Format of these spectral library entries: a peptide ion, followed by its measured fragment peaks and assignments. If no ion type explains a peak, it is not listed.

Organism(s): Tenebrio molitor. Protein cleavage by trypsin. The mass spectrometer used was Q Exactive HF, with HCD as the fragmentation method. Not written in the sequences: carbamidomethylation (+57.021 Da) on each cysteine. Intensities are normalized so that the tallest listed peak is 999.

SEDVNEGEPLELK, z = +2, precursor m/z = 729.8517
129.102	999	y(1)-H2O
130.086	271	y(1)-NH3
147.113	422	y(1)
189.087	285	a(2)
217.082	422	b(2)
260.197	208	y(2)
314.097	97	b(3)-H2O
332.109	806	b(3)
340.188	213	int. EPL
453.268	97	int. PLEL
599.376	632	y(5)
785.444	335	y(7)
914.478	189	y(8)
1028.528	442	y(9)
Posterior probability: 99%